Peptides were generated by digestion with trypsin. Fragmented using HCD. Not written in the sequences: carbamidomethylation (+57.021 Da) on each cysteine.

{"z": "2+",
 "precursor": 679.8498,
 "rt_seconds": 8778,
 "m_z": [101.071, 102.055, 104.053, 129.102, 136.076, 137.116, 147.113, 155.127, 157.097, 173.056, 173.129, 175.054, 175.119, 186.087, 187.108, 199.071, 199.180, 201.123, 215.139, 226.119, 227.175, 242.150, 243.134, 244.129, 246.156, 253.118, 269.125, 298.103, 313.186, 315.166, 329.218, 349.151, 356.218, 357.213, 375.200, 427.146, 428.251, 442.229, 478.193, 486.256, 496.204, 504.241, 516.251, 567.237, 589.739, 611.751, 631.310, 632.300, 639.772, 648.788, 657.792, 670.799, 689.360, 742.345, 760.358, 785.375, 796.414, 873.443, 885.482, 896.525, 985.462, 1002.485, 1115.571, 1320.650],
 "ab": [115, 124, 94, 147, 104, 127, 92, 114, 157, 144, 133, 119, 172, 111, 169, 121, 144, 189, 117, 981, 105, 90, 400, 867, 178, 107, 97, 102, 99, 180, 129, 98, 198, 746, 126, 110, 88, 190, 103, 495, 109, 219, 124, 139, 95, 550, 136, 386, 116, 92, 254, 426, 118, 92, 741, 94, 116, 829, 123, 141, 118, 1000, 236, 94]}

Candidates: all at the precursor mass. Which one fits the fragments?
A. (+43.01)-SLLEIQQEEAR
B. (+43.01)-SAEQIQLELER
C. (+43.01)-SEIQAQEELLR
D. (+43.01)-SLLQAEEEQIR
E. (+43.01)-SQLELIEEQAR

A
Per candidate, the matched b and y ions number 12 for A, 1 for B, 1 for C, 5 for D and 3 for E.

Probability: 99%
Matched peaks:
Imm-Q: 101.071
Imm-E: 102.055
y1+: 175.119
int. LL-CO: 199.180
int. LE-CO: 215.139
b2-H2O+: 226.119
int. LL: 227.175
int. IQ: 242.150
int. LE: 243.134
b2+: 244.129
y2+: 246.156
a3+: 329.218
int. LLE: 356.218
b3+: 357.213
y3+: 375.200
b4+: 486.256
y4+: 504.241
y5+: 632.300
y6-H2O+: 742.345
y6+: 760.358
y7+: 873.443
y8-NH3+: 985.462
y8+: 1002.485
y9+: 1115.571